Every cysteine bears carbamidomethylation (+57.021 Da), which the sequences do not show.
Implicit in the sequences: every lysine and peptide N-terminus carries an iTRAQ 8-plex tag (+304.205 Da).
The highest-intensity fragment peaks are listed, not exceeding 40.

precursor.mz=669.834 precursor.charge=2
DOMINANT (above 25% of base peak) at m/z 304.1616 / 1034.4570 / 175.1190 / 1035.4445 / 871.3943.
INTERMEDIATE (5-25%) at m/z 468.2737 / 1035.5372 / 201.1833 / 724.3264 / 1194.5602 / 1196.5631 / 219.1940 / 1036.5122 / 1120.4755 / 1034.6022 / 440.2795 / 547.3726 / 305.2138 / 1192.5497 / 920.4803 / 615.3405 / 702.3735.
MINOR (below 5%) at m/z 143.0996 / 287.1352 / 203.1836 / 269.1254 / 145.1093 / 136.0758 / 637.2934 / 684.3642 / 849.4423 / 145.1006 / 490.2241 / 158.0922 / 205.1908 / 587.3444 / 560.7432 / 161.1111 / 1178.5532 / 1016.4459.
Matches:
  YFSFADER, probability 0.99
Molecular formula: C55[13C]7H87N14[15N]O18
Matched intensity: 51%
Backbone bonds with an ion: 7 of 7
Explained peaks: 136.0758 [Imm-Y] | 158.0922 [y1-NH3] | 175.1190 [y1] | 287.1352 [y2-NH3] | 304.1616 [y2] | 305.2138 [whole tag] | 440.2795 [a1] | 468.2737 [b1] | 490.2241 [y4] | 587.3444 [a2] | 615.3405 [b2] | 637.2934 [y5] | 684.3642 [b3-H2O] | 702.3735 [b3] | 724.3264 [y6] | 849.4423 [b4] | 871.3943 [y7] | 920.4803 [b5]

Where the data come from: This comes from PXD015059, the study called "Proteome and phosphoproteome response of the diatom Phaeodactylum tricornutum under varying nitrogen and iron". The sample was sourced from Phaeodactylum tricornutum. The sample: material: cells; fraction: fraction 4. Which instrument? LTQ Orbitrap Velos.